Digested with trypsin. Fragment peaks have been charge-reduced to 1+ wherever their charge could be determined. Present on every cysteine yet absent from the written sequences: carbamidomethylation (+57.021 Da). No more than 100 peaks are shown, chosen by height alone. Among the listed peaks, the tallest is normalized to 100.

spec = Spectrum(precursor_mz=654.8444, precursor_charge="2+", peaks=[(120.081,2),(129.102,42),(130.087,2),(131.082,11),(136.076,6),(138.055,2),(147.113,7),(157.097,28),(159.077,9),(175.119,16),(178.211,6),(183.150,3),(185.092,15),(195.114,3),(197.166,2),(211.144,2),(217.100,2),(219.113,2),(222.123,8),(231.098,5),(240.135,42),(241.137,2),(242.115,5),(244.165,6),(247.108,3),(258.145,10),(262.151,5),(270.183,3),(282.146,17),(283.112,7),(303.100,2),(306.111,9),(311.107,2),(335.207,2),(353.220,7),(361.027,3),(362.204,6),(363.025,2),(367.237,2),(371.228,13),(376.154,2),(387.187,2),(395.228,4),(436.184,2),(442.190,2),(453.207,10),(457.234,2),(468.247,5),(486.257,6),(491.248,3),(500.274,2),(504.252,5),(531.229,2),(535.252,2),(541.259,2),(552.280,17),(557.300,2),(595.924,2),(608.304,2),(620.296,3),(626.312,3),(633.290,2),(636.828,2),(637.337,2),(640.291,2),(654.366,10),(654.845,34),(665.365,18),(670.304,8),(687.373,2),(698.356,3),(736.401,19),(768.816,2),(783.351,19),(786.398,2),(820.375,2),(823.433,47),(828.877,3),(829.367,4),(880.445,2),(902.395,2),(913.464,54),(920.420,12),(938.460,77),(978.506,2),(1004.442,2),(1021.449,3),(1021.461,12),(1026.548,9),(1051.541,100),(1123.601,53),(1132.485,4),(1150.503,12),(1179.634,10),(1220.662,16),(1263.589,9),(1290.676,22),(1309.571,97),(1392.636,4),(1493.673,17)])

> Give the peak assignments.
m/z 175.119: y1
m/z 453.207: y3
m/z 552.280: y4
m/z 665.365: y5
m/z 736.401: y6
m/z 823.433: y7
m/z 938.460: y8
m/z 1051.541: y9
m/z 1179.634: y10
m/z 258.145: b2
m/z 371.228: b3
m/z 486.257: b4
m/z 436.184: y3-17
m/z 535.252: y4-17
m/z 240.135: b2-18
m/z 353.220: b3-18
m/z 468.247: b4-18
m/z 626.312: b6-18
m/z 654.845: p^2+
m/z 387.187: LDSA internal
m/z 491.248: IVYD internal
m/z 136.076: immonium Y
m/z 241.137: b2-18 isotope

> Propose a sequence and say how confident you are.
EKLDSAIVYDR
How sure: 99%